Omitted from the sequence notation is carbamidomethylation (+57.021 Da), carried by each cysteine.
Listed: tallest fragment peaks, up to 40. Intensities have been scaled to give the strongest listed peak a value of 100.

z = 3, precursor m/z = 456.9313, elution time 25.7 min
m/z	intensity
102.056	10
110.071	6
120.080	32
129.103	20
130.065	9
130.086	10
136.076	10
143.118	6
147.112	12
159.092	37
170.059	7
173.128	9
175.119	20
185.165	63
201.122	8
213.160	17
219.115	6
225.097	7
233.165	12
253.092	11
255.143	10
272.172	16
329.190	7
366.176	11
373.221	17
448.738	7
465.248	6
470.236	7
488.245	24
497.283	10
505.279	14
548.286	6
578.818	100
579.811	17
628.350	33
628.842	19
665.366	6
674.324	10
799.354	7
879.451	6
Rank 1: IVFLNERPQPR [almost certain]
PTMs: none
Calculated monoisotopic mass: 1367.7674 Da
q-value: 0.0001
Observed mass: 1367.772 Da
Annotation: {"y_9++": 578.82, "a_2": 185.17, "y_10++": 628.35, "imm. F": 120.08, "y_1": 175.12, "b_2": 213.16, "y_2": 272.17, "y_8++": 505.28, "imm. E": 102.06, "y_2-NH3": 255.14, "y_4": 497.28, "y_7++": 448.74, "y_7-NH3": 879.45}

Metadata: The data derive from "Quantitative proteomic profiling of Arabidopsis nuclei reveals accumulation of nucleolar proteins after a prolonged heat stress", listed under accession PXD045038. The sample was obtained from Arabidopsis thaliana. The enzyme used for digestion was trypsin. Source instrument: Q Exactive Plus.